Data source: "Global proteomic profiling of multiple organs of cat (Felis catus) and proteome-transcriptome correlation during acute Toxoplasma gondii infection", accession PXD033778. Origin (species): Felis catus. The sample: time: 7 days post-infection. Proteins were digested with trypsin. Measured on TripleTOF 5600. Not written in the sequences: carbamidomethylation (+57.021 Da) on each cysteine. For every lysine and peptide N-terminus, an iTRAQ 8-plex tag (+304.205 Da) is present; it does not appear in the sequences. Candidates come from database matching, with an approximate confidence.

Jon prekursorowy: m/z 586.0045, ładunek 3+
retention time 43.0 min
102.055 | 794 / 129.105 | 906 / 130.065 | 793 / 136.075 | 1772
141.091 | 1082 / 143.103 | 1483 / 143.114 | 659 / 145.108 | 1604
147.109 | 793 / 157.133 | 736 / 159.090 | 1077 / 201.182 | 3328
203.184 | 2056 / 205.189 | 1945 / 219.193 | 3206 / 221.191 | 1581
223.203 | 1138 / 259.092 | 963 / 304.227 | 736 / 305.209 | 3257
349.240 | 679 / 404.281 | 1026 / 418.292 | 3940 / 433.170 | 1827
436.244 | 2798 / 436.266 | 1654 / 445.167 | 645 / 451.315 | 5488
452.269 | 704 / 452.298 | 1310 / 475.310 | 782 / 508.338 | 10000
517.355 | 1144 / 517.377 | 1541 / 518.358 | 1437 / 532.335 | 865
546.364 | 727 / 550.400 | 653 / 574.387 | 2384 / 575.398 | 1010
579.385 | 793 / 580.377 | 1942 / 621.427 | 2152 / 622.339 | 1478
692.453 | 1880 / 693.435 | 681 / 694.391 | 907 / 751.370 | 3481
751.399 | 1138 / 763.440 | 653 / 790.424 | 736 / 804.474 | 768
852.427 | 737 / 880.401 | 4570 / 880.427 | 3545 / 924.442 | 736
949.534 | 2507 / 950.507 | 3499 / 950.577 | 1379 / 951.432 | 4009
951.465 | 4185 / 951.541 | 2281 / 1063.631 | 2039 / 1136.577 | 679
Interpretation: MWEEAIALGK
Estimated probability: 0.99
Molecular formula: C66[13C]14H130N18[15N]2O21S
Theoretical neutral mass: 1754.9851 Da
Error: +3.8 ppm
Matched intensity: 30%
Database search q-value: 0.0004
Protein match: Dedicator of cytokinesis 1 (DOCK1, A0ABI7X6X3)
Position in protein: 1310-1319
Protein's organism: Felis catus
Order not fixed by the main ion series: M1-W2
Ion assignments:
102.055 | 794 imm E / 129.105 | 906 ? / 130.065 | 793 ? / 136.075 | 1772 ?
141.091 | 1082 ? / 143.103 | 1483 ? / 143.114 | 659 ? / 145.108 | 1604 ?
147.109 | 793 ? / 157.133 | 736 ? / 159.090 | 1077 imm W / 201.182 | 3328 ?
203.184 | 2056 ? / 205.189 | 1945 ? / 219.193 | 3206 ? / 221.191 | 1581 ?
223.203 | 1138 ? / 259.092 | 963 ? / 304.227 | 736 ? / 305.209 | 3257 ?
349.240 | 679 ? / 404.281 | 1026 ? / 418.292 | 3940 ? / 433.170 | 1827 ?
436.244 | 2798 ? / 436.266 | 1654 ? / 445.167 | 645 ? / 451.315 | 5488 y1
452.269 | 704 ? / 452.298 | 1310 ? / 475.310 | 782 ? / 508.338 | 10000 y2
517.355 | 1144 ? / 517.377 | 1541 ? / 518.358 | 1437 ? / 532.335 | 865 ?
546.364 | 727 ? / 550.400 | 653 ? / 574.387 | 2384 ? / 575.398 | 1010 ?
579.385 | 793 ? / 580.377 | 1942 ? / 621.427 | 2152 y3 / 622.339 | 1478 b2
692.453 | 1880 y4 / 693.435 | 681 ? / 694.391 | 907 ? / 751.370 | 3481 b3
751.399 | 1138 ? / 763.440 | 653 ? / 790.424 | 736 ? / 804.474 | 768 ?
852.427 | 737 a4 / 880.401 | 4570 ? / 880.427 | 3545 b4 / 924.442 | 736 ?
949.534 | 2507 ? / 950.507 | 3499 ? / 950.577 | 1379 ? / 951.432 | 4009 ?
951.465 | 4185 b5 / 951.541 | 2281 ? / 1063.631 | 2039 ? / 1136.577 | 679 ?